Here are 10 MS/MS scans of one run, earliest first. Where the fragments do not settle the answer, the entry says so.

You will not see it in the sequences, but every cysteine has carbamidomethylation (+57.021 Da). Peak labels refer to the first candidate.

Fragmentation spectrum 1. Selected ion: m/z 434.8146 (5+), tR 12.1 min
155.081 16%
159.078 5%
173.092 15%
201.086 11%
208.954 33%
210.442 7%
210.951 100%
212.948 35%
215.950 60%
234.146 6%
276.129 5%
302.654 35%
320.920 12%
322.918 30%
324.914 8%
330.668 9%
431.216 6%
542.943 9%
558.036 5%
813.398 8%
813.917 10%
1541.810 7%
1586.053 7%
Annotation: none
What it could be: none found

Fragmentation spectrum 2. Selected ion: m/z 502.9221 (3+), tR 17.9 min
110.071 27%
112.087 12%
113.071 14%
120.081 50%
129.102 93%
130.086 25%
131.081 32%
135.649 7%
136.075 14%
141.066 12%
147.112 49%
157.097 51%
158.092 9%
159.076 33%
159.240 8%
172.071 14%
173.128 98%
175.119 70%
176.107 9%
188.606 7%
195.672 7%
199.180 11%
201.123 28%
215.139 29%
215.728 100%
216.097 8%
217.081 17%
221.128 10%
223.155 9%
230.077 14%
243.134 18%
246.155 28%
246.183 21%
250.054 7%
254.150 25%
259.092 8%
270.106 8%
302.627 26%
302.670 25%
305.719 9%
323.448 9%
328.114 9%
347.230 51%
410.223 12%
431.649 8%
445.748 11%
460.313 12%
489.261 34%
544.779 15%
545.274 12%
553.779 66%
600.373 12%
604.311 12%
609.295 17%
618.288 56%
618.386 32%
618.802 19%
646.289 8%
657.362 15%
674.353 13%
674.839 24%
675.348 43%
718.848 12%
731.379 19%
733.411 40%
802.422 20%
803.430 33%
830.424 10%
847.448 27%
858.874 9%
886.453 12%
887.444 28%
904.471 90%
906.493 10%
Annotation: y1 +R 175.119; y7(2+) 410.223; y8(2+) +A 445.748; y9(2+) +S 489.261; y10(2+) +E 553.779; y12(2+) +LE 674.839; b2 +AS 159.076; y1-17 158.092; y6-17 731.379; y7-17 802.422; y10-18(2+) 544.779; y10-17(2+) 545.274; y11-18(2+) 609.295; b2-18 141.066; b3-18 254.150; a2 131.081; immonium R-17 112.087
What it could be:
1. ASLEESAASQTTRR, fairly confident, 90%
Probable co-eluting peptide: VGNDGTITVK/2 at m/z 502.27, with y1 147.112; b2 157.097; y2 246.183; y3 347.230; y4 460.313; y7 733.411; y8 847.448; y9 904.471

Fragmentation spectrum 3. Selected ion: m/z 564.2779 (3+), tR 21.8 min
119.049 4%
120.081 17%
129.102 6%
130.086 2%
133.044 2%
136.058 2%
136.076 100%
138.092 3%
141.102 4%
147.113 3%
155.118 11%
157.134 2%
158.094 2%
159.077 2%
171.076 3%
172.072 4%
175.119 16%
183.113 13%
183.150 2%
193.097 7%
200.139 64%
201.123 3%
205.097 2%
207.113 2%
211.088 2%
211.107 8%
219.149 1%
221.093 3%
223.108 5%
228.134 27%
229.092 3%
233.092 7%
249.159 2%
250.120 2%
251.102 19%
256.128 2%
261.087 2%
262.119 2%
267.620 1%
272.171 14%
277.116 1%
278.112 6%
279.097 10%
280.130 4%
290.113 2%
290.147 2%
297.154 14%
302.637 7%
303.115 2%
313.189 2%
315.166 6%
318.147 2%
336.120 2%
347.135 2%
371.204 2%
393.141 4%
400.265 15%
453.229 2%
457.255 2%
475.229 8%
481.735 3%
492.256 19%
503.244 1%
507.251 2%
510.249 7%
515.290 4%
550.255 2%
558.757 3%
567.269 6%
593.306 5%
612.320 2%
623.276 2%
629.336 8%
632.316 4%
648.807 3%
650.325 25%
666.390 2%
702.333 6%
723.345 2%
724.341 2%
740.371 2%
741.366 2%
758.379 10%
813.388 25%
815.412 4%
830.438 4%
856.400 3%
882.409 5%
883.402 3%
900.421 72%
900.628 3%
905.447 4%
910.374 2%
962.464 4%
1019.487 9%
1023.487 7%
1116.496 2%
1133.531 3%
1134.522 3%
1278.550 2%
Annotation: none
What it could be: no confident match
Several fragments fit a peptide of similar m/z: GGYDYNGGFENDKPR/3 at m/z 563.58, with y1 175.119; y2 272.171; b3 278.112; b4 393.141; y3 400.265; y4 515.290; y5 629.336; y6 758.379; y7 905.447; y8 962.464; y9 1019.487; y10 1133.531

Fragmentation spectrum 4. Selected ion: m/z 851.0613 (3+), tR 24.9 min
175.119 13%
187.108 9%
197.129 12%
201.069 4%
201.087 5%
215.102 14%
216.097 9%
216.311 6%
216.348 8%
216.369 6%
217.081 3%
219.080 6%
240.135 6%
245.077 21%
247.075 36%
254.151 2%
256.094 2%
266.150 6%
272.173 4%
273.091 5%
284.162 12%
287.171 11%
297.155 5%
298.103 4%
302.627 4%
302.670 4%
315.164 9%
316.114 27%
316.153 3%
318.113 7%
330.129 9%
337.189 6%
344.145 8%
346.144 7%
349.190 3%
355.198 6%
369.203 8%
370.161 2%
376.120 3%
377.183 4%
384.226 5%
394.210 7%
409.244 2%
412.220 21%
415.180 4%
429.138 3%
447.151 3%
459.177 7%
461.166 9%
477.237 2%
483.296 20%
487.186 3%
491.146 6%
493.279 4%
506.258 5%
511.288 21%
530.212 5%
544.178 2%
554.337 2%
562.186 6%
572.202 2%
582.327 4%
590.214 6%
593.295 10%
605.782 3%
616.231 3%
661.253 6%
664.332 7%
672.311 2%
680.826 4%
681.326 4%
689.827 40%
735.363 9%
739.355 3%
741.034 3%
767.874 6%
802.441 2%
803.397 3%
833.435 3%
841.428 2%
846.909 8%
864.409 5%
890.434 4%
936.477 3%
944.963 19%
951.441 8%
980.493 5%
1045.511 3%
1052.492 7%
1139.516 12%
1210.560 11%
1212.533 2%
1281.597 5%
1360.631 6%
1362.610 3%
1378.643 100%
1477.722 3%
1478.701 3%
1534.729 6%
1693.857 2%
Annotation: none
What it could be: unassigned

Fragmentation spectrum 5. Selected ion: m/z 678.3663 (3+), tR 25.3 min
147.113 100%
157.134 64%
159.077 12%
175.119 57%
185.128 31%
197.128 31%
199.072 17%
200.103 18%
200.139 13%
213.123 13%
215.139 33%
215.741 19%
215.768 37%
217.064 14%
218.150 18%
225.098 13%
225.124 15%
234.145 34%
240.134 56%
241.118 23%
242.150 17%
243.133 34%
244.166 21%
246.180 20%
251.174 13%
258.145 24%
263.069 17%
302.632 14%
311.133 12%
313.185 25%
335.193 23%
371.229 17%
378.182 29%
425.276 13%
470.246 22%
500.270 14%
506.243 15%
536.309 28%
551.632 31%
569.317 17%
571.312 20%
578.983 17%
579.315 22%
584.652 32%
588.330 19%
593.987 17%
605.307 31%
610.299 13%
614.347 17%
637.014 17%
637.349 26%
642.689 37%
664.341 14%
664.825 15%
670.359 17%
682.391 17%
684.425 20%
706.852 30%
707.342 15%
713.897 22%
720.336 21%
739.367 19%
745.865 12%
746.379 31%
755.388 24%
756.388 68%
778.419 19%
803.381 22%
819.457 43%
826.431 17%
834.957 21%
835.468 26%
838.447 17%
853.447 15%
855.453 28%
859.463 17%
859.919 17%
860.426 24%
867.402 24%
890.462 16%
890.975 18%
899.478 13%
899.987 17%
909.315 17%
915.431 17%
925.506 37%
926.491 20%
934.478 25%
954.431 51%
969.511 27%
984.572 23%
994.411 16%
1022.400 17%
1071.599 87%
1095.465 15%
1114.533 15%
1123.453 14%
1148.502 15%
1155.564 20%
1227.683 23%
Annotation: none
What it could be: unassigned
Several fragments fit a peptide of similar m/z: M(ox)DNDMYTGHSFDVQCAK/3 at m/z 678.94, with y1 147.113; y2 218.150; b2 263.069; y3 378.182; y4 506.243; y5 605.307; y6 720.336; y7 867.402; y8 954.431

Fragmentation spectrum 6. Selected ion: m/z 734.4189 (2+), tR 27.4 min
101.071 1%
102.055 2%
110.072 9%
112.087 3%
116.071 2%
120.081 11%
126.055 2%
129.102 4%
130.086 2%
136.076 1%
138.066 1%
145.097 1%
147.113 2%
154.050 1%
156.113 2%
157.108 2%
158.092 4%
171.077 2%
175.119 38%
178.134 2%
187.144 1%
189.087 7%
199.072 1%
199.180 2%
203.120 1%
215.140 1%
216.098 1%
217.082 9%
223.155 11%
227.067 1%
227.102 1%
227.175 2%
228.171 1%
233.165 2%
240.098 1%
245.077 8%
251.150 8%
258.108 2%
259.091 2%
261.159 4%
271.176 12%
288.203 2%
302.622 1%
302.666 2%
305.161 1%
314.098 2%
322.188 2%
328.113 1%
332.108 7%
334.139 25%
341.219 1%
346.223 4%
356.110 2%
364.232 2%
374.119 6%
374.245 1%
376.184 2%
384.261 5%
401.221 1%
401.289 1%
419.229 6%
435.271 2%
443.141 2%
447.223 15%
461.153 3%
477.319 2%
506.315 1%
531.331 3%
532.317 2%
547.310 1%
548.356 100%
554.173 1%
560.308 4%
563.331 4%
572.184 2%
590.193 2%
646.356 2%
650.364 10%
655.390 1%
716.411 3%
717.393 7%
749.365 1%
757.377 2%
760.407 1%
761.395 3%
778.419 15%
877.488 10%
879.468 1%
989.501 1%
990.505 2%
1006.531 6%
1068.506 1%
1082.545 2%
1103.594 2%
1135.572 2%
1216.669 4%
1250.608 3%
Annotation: y1 +K 147.113; y3 +GG 261.159; y4 +L 374.245; y6 +AD 560.308; y8 +SL 760.407; b2 +TL 215.140; y1-18 129.102; y1-17 130.086; y7-18 655.390; b7-17 778.419; a2 187.144; immonium H 110.072; immonium R-17 112.087
What it could be:
1. TLSHLRSLADLGGK, doubtful, 30%
2. HIILIQSDEGTLK selected as M+1, doubtful, 15%
3. another sequence or form, tentative, 55%
More than one peptide fits the precursor and some of the fragments.

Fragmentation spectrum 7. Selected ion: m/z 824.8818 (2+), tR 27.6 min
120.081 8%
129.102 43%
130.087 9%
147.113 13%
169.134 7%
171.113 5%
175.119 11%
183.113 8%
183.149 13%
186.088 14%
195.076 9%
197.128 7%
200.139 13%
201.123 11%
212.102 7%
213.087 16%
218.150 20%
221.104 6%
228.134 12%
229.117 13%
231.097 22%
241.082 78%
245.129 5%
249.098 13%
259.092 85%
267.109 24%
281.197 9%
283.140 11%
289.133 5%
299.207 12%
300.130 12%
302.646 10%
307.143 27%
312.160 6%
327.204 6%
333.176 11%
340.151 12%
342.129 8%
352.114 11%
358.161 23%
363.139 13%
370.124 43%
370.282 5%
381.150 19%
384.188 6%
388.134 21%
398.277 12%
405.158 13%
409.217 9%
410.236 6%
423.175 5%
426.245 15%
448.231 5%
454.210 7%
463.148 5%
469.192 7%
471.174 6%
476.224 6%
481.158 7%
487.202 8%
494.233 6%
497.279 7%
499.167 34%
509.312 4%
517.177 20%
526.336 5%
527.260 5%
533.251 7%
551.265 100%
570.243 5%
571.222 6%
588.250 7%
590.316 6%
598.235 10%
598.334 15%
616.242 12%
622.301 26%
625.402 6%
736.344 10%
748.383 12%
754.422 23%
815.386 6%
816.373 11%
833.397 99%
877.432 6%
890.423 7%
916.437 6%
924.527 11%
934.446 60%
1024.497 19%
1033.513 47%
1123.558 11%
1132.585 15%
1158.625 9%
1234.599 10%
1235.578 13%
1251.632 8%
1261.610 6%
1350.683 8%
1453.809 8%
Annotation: none
What it could be: none found

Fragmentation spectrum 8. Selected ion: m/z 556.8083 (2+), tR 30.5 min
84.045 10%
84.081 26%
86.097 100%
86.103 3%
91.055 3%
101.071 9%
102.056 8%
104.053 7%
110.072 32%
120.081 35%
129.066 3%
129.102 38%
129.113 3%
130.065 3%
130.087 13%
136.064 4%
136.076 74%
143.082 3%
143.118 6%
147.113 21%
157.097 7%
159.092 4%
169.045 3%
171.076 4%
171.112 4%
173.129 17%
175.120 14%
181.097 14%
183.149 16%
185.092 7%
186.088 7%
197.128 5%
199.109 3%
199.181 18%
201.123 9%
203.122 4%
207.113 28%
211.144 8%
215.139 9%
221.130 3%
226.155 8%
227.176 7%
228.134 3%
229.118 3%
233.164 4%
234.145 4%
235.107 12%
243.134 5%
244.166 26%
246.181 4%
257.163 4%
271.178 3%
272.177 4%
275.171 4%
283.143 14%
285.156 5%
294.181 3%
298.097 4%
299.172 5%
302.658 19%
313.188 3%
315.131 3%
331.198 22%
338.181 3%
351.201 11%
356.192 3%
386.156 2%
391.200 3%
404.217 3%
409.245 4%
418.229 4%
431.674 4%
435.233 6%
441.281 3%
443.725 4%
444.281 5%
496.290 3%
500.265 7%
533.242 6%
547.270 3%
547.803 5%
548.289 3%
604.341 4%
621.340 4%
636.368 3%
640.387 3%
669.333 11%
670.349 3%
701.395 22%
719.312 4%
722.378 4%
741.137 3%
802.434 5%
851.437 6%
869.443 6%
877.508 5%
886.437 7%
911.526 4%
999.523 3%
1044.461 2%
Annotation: y1 +K 147.113; y2 +P 244.166; y3 +S 331.198; y4 +S 418.229; b9 869.443; y1-18 129.102; y1-17 130.087; y2-18 226.155; y3-18 313.188; b9-18 851.437; parent-18(2+) 547.803; parent-17(2+) 548.289; immonium K-17 84.081; immonium R 129.113
What it could be:
1. SVPSARPSSPK, tentative, 50%
2. another sequence or form, tentative, 50%

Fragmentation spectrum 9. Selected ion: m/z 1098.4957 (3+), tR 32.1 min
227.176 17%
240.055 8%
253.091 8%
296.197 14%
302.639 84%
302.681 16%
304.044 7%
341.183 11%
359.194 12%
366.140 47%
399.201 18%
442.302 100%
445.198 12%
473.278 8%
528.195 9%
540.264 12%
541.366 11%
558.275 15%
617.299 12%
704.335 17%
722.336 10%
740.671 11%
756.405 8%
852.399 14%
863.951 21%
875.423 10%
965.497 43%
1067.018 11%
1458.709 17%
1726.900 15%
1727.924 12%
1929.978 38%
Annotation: none
What it could be: no peptide assigned

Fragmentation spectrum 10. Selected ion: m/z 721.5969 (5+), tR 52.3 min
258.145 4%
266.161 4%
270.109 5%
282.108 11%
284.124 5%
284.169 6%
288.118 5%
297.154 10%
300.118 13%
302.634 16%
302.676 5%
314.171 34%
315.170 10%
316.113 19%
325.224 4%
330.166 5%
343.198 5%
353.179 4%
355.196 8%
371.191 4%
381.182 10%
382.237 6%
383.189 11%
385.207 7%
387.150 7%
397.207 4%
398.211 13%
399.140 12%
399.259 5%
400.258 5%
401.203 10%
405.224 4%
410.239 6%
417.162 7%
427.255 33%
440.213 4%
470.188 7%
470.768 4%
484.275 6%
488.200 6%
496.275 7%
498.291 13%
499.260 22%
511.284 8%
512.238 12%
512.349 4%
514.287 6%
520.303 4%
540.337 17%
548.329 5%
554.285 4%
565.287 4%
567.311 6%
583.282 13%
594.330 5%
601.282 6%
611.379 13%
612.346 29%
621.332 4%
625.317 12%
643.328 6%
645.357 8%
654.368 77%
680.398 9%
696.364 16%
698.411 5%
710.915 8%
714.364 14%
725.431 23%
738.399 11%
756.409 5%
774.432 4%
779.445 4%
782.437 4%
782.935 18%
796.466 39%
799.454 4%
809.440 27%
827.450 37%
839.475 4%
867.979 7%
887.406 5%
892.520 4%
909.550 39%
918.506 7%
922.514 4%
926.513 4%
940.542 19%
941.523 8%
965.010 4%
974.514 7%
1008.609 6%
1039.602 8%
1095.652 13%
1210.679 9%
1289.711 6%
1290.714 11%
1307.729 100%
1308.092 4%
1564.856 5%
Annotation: none
What it could be: no reliable match

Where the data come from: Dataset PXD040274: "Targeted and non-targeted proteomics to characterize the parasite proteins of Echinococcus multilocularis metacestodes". Species: Echinococcus multilocularis. The study characterises the proteome of in vitro grown Echinococcus multilocularis metacestodes, comparing vesicle tissue, vesicle fluid and conditioned culture medium, plus vesicle fluid from infected mice, and uses targeted proteomics to follow uptake of HA-tagged antigen B subunits. Vesicle tissue lysed in 8 M urea, reduced, alkylated, short SDS-PAGE, lane cut into five slices, in-gel trypsin digestion; nanoLC C18 40-min gradient on Q Exactive, data-dependent top-10 label-free acquisition. The protein sample was treated with trypsin for digestion. Ion dissociation was performed by HCD.